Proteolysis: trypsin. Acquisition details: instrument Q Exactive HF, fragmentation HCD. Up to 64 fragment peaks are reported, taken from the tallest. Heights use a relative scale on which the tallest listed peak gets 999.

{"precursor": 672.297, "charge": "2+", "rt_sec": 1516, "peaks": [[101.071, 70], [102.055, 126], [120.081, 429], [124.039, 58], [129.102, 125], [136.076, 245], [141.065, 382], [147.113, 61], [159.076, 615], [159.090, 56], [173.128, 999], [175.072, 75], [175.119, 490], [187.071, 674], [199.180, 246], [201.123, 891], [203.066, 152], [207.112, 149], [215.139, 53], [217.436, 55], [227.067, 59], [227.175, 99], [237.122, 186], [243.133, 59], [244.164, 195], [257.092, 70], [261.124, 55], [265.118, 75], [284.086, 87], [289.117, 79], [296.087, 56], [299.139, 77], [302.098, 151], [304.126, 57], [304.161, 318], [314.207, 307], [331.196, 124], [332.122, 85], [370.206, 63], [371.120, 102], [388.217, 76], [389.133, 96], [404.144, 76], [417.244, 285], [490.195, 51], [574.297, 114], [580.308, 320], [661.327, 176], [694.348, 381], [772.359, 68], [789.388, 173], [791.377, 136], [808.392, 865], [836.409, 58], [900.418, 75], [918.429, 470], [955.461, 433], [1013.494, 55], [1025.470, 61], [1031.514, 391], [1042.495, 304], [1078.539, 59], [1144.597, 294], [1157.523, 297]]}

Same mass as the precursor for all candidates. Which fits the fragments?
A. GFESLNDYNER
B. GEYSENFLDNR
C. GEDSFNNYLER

Best fit: C
b and y ions matched to peaks: 2 for A, 3 for B and 12 for C.

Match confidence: almost certain, 99%
Peak annotations: 175.119 -> y1; 304.161 -> y2; 417.244 -> y3; 580.308 -> y4; 694.348 -> y5; 808.392 -> y6; 955.461 -> y7; 1042.495 -> y8; 1157.523 -> y9; 187.071 -> b2; 302.098 -> b3; 389.133 -> b4; 1025.470 -> y8-NH3; 284.086 -> b3-H2O; 371.120 -> b4-H2O; 159.076 -> a2; 175.072 -> DS-CO internal; 203.066 -> DS internal; 215.139 -> LE-CO internal; 243.133 -> LE internal; 102.055 -> imm E; 120.081 -> imm F; 136.076 -> imm Y